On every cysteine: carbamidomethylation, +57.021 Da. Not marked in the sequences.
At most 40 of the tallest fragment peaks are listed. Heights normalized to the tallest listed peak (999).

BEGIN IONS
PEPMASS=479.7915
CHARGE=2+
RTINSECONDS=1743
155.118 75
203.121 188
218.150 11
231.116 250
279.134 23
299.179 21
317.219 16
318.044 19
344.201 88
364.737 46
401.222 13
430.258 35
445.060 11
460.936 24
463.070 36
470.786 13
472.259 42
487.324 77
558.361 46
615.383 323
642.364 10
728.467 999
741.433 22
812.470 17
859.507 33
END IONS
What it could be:
  VMLGAGLVAK 99%
Modified residues: none | Formula: C43H79N11O11S | Precursor error: +0.3 ppm | Explained intensity: 91% | Bonds covered: 8 of 9 | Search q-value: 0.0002 | From protein: Aconitate hydratase A (acnA, P63433) | Location: 451-460 | Species: Staphylococcus aureus | Order taken from the database: G6-L7
Ion assignments: 728.47 -> y8 | 615.38 -> y7 | 231.12 -> b2 | 203.12 -> a2 | 344.20 -> b3 | 487.32 -> y5 | 558.36 -> y6 | 364.74 -> y8^2 | 472.26 -> b5 | 430.26 -> y9^2 | 859.51 -> y9 | 741.43 -> b8 | 812.47 -> b9 | 317.22 -> y3 | 470.79 -> parent-18^2 | 401.22 -> b4 | 218.15 -> y2 | 642.36 -> b7

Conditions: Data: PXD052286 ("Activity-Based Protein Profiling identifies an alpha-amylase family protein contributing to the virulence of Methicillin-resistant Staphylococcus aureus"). The sample derives from Staphylococcus aureus. The sample: strain: USA300 JE2; material: cells; medium: tryptic soy agar with 100 mM MgCl2; time: 24 h growth; extract: streptavidin enrichment of probe-labelled proteins. Peptides were produced with trypsin as the protease. Mass spectrometer: LTQ Orbitrap. Fragmentation method: CID.